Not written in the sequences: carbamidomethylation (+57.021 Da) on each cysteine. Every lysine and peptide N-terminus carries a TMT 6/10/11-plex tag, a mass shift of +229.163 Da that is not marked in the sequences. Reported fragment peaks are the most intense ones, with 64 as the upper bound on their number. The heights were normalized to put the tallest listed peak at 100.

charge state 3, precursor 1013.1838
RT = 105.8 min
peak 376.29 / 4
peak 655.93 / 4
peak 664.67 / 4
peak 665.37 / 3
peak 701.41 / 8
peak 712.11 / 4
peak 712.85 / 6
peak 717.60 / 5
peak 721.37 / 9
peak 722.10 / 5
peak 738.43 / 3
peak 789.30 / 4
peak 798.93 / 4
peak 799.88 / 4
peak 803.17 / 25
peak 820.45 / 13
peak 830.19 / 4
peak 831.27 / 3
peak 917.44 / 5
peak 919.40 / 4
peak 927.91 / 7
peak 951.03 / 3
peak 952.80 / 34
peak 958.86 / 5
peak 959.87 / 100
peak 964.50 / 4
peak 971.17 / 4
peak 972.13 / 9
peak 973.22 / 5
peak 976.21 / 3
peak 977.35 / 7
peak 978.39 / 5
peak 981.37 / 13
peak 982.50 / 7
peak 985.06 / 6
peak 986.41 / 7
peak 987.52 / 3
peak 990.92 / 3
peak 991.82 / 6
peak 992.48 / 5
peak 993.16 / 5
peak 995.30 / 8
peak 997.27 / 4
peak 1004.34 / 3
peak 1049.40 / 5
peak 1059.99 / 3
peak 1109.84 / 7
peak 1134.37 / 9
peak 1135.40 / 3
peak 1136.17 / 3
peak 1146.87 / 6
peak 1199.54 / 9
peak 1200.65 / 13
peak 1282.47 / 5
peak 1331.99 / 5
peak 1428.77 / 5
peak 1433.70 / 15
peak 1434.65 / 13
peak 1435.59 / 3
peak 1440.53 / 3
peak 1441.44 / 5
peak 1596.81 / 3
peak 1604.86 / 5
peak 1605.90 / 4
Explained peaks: 376.29 = y1+ +K; 820.45 = y5+; 919.40 = y6+ +V; 1134.37 = y8+ +SQ; 1433.70 = y11+ +PSD; 717.60 = y11++; 1596.81 = y12+ +Y; 798.93 = y12++; 701.41 = b4+; 721.37 = b10++; 1604.86 = b11+ +Y; 803.17 = b11++; 952.80 = b14++ +PSD; 1059.99 = b16++ +SQ; 1109.84 = b17++ +V; 1135.40 = y8+ isotope; 1434.65 = y11+ isotope; 1605.90 = b11+ isotope
Hits:
  ERADEPQWSLYPSDSQVSEEVK - fairly high
PTMs: only the fixed ones | Calculated monoisotopic mass: 3036.5082 Da | Precursor mass error: +7.0 ppm | Share of listed intensity explained: 34% | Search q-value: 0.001

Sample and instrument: The sample comes from Homo sapiens. Sample conditions: run type: fraction series; material: hiPSC-derived pancreatic endocrine cells and adult pancreatic islets (mixed in TMT pool); extract: basic pH reversed-phase peptide fraction. The digesting enzyme was trypsin. The spectra come from Orbitrap Fusion, and fragmentation was by CID. MS2 resolution: low (0.5 m/z tolerance).